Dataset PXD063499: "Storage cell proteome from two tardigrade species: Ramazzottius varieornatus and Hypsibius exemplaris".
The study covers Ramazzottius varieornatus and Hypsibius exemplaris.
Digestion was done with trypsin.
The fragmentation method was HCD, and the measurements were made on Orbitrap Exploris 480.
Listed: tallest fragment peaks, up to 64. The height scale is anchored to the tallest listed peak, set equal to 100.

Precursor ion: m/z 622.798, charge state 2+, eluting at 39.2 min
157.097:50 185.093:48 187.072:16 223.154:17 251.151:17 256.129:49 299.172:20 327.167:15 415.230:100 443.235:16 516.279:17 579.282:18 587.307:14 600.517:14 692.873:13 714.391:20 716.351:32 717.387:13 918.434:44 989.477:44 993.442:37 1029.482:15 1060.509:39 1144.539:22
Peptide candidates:
#1 SPAAW[Oxidation]EATPGNK (0.90)
Modified residues: oxidation on W5
Elemental formula: C54H81N15O19
Calculated monoisotopic mass: 1243.5833 Da
Intensity explained: 71%
From protein: Vitellogenin (RvY_01318-1, A0A1D1UN12)
Position in protein: 380-391
Organism: Ramazzottius varieornatus
Measured neutral mass: 1243.581 Da
Identified fragments: a2 157.097 | b2 185.093 | b3 256.129 | a4 299.172 | b4 327.167 | y4 415.230 | y5 516.279 | y11^2 579.282 | y6 587.307 | y7 716.351 | y8 918.434 | y9 989.477 | y10 1060.509